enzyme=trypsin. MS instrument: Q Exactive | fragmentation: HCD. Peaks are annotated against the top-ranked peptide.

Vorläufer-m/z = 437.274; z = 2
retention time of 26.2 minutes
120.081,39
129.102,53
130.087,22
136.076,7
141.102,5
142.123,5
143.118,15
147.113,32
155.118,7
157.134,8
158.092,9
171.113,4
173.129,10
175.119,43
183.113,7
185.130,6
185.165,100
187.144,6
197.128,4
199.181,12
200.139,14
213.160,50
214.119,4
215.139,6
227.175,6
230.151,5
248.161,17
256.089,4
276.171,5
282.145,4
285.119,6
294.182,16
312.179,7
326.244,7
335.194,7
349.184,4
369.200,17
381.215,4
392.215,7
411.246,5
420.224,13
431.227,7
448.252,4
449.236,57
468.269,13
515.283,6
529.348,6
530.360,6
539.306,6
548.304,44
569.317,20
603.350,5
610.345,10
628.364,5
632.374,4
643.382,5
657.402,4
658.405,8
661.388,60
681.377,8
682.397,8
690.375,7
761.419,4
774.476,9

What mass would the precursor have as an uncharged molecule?
Mass (neutral) 872.533 Da, computed as (m/z − 1.00728) × 2.

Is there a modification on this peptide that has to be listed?
No, there is none to report.

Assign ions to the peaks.
ion	m/z
y1	147.113
y2	248.161
y3	335.194
y4	392.215
y5	449.236
y6	548.304
y7	661.388
y8	774.476
b2	213.160
b3	326.244
y1-H2O	129.102
y1-NH3	130.087
y2-H2O	230.151
y5-H2O	431.227
y7-H2O	643.382
a2	185.165
int(LL-CO)	199.181
int(VGG)	214.119
int(LL)	227.175

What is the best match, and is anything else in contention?
1. VLLVGGSTK [secure, 99%]

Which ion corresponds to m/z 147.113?
That's y1 at m/z 147.113, in other words the last residue (K), charge 1+.

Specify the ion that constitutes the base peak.
Peak m/z 185.165 -> a2: the first 2 residues (VL), charge 1+, minus CO.

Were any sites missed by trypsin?
There are none.

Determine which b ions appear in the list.
b2 and b3.